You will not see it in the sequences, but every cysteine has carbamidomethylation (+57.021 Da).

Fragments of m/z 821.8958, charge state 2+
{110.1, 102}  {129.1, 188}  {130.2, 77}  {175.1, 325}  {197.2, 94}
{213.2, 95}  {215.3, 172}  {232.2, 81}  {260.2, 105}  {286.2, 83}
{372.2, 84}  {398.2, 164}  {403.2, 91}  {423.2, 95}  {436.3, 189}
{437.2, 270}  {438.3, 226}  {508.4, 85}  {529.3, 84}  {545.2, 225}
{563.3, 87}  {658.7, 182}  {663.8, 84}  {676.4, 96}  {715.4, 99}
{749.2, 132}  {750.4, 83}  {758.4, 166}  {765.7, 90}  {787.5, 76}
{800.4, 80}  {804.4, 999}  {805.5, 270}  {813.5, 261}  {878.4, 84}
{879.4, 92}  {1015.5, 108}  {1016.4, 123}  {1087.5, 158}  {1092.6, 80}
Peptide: LTLTQAHEACDIDR
Confidence: almost certain
Modifications: only the fixed ones
Calculated monoisotopic mass: 1641.7781 Da
Precursor error: -0.6 ppm
Intensity explained: 24%
Backbone bonds with an ion: 7 of 13
Neutral mass: 1641.777 Da
Order taken from the database: L1-T2, L3-A6, A9-C10, I12-D13
Peaks accounted for: 175.1 (y1) | 403.2 (y3) | 749.2 (y6) | 878.4 (y7) | 1015.5 (y8) | 508.4 (y8++) | 215.3 (b2) | 563.3 (b10++) | 197.2 (b2-H2O) | 529.3 (a5) | 765.7 (y13++ or b7) | 110.1 (imm. H)

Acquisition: Biological source: Salmonella phage SPN3US. Recorded for this sample: material: cells; medium: M9CA medium with glucose. The protein sample was treated with trypsin for digestion. Analysis was carried out on Orbitrap Fusion Lumos. MS2 resolution: low (0.5 m/z tolerance).